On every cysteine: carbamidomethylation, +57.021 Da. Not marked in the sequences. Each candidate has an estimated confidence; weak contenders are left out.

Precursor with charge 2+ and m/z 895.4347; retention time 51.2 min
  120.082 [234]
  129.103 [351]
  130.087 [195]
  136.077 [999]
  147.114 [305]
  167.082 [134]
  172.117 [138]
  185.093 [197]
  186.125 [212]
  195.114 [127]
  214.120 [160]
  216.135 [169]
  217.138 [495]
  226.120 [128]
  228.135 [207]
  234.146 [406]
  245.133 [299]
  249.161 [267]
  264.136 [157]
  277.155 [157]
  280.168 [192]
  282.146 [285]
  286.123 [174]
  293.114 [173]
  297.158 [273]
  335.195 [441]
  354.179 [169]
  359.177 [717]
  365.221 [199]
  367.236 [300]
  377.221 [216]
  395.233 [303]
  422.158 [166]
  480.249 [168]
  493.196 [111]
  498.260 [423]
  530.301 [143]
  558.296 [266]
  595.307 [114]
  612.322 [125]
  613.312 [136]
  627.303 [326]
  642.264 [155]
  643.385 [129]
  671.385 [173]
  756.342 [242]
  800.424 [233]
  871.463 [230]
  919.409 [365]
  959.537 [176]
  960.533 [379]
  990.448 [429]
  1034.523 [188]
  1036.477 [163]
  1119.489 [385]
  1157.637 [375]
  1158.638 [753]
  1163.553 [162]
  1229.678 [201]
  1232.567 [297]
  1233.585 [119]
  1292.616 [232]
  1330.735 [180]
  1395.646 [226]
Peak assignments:
y1-H2O 129.10
y1-NH3 130.09
imm(Y) 136.08
y1 147.11
PS-H2O internal 167.08
PS internal 185.09
b2 195.11
y2-H2O 216.14
y2 234.15
IY-CO internal 249.16
b3-H2O 264.14
IY internal 277.16
b3 282.15
YE internal 293.11
y3 335.20
a4 367.24
b4-H2O 377.22
b4 395.23
YEE internal 422.16
y4-H2O 480.25
EAYE internal 493.20
y4 498.26
a5 530.30
b5 558.30
y5 627.30
a6 643.39
b6 671.39
y6 756.34
b7 800.42
b8 871.46
y7 919.41
y8 990.45
b9 1034.52
y9 1119.49
y10 1232.57
b11 1292.62
y11 1395.65
Suggested sequence: PPSIYLEAYEEYTSK
Certainty: confident
Formula: C83H120N16O28 | Protein: Serine/threonine-protein kinase B-raf (BRAF, P15056) | Location: 74-88 | Protein's organism: Homo sapiens | Measured neutral mass: 1788.855 Da | Residues the ladder does not order: none
Looks chimeric with: MLNVTAPTPQQLQAFK, charge 2, m/z 893.98; its peaks: b2 245.13, b3 359.18, y3 365.22, y8 959.54, y10 1157.64

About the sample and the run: Sample species: Homo sapiens. The data were collected using HCD fragmentation.